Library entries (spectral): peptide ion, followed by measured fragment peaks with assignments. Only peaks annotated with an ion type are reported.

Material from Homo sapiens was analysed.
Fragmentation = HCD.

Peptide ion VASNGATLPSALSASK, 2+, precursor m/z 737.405
760.425 : 999 <y8>
974.559 : 381 <y10>
873.508 : 217 <y9>
1102.620 : 178 <y12>
392.217 : 130 <y4>
171.114 : 116 <b2>
1045.595 : 104 <y11>
259.106 : 78 <SNG internal>
143.119 : 77 <a2>
1303.693 : 64 <y14>
412.185 : 61 <b5-NH3>
505.302 : 49 <y5>
483.221 : 49 <b6-NH3>
330.143 : 48 <ASNG internal>
202.084 : 46 <SN internal>
1216.664 : 43 <y13>
258.146 : 43 <b3>
742.412 : 41 <y8-H2O>
243.110 : 40 <NGA internal>
234.146 : 37 <y2>
728.895 : 37 <p-NH3^2+>
369.215 : 36 <LPSA internal>
305.184 : 36 <y3>
643.344 : 36 <y14-H2O^2+>
663.367 : 35 <y7>
355.163 : 29 <b4-NH3>
1286.679 : 29 <y14-NH3>
696.369 : 28 <b8-H2O>
482.240 : 28 <b6-H2O>
147.114 : 28 <y1>
697.360 : 27 <b8-NH3>
576.338 : 27 <y6>
456.245 : 26 <PSALS internal>
411.200 : 25 <b5-H2O>
714.379 : 16 <b8>
256.131 : 15 <PSA internal>
472.253 : 14 <a6>
354.179 : 14 <b4-H2O>
583.288 : 14 <b7-H2O>
129.103 : 14 <y1-H2O>
429.210 : 14 <b5>
500.253 : 14 <b6>
372.190 : 13 <b4>
584.275 : 13 <b7-NH3>
174.088 : 12 <SN-CO internal>
159.077 : 12 <AS internal>
1084.612 : 12 <y12-H2O>
728.391 : 11 <p-H2O^2+>
1374.717 : 11 <y15>
344.158 : 10 <NGAT internal>
Assignment confidence: 0.99